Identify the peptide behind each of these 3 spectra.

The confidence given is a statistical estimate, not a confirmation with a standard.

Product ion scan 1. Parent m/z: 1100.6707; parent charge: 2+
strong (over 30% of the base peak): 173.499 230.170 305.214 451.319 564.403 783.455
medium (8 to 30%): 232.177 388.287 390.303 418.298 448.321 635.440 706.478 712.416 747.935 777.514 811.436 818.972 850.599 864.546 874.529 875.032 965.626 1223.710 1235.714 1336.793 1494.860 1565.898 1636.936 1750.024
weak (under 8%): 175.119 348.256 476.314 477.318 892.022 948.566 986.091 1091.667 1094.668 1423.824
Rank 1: (+304.21)-LK(+304.21)DEEISAAAIK(+304.21)
Probability correct: 0.99
Next best: n/a
Chemical formula: C80[13C]21H173N17[15N]6O29 | Calculated monoisotopic mass: 2199.3296 Da | Precursor error: -1.3 ppm | Neutral mass: 2199.327 Da
Interpreted peaks: 451.319: y1 +K(+304.21), 564.403: y2 +I, 635.440: y3 +A, 706.478: y4 +A, 777.514: y5 +A, 864.546: y6 +S, 1235.714: y9 +EEI, 892.022: y11^2+ +K(+304.21)D, 418.298: b1 +(+304.21)-L, 850.599: b2 +K(+304.21), 965.626: b3 +D, 1094.668: b4 +E, 1223.710: b5 +E, 1336.793: b6 +I, 1423.824: b7 +S, 712.416: b7^2+, 1494.860: b8 +A, 747.935: b8^2+, 1565.898: b9 +A, 783.455: b9^2+, 1636.936: b10 +A, 818.972: b10^2+, 1750.024: b11 +I, 390.303: a1, 1091.667: precursor-H2O^2+, 305.214: intact tag

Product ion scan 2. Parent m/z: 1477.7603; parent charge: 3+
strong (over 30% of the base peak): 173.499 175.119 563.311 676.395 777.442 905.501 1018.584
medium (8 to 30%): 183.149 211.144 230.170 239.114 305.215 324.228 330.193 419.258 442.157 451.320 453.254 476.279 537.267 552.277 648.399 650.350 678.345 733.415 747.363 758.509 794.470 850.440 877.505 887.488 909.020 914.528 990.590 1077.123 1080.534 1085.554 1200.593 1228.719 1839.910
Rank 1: (+304.21)-NGSITQIPILTM(+15.99)PNDDITHPIPDLTGYITEGQIYVDR
Probability correct: 0.90
Next best: n/a
Chemical formula: C190[13C]7H313N47[15N]2O64S | Calculated monoisotopic mass: 4430.2640 Da | Precursor error: -1.1 ppm | Neutral mass: 4430.259 Da
Interpreted peaks: 175.119: y1 +R, 552.277: y4 +YVD, 850.440: y7 +GQI, 1080.534: y9 +TE, 1839.910: y16, 419.258: b1 +(+304.21)-N, 476.279: b2 +G, 563.311: b3 +S, 676.395: b4 +I, 777.442: b5 +T, 905.501: b6 +Q, 1018.584: b7 +I, 1228.719: b9 +PI, 1085.554: y19-NH3^2+, 887.488: b6-H2O, 648.399: a4, 877.505: a6, 990.590: a7, 183.149: internal-IP-CO, 211.144: internal-IP, 239.114: internal-TH, 324.228: internal-IPI, 442.157: internal-PNDD, 305.215: intact tag

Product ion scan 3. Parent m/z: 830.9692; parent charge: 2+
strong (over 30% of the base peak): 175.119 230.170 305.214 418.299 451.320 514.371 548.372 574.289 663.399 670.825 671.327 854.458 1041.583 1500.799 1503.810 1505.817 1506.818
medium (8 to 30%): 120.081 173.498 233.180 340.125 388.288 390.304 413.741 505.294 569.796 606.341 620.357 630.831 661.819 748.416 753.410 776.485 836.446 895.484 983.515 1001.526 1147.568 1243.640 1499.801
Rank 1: (+304.21)-LSDQFHDILIR
Probability correct: 0.99
Next best: n/a
Chemical formula: C69[13C]7H122N18[15N]2O21 | Calculated monoisotopic mass: 1659.9269 Da | Precursor error: -1.8 ppm | Neutral mass: 1659.924 Da
Interpreted peaks: 175.119: y1 +R, 514.371: y4 +ILI, 1041.583: y8, 1243.640: y10 +SD, 418.299: b1 +(+304.21)-L, 620.357: b3 +SD, 748.416: b4 +Q, 895.484: b5 +F, 1147.568: b7 +HD, 574.289: b7^2+, 630.831: b8^2+ +I, 390.304: a1, 120.081: Imm-F, 305.214: intact tag

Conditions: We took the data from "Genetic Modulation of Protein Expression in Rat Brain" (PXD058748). The origin of the sample is Rattus norvegicus. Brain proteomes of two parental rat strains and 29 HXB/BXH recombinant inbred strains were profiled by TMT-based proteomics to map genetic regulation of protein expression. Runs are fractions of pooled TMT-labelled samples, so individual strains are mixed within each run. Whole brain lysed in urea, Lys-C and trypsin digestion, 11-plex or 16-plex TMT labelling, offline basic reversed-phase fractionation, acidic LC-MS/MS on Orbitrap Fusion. Sample conditions: material: whole brain. Digestion protease: trypsin. Measured on Orbitrap Fusion (HCD).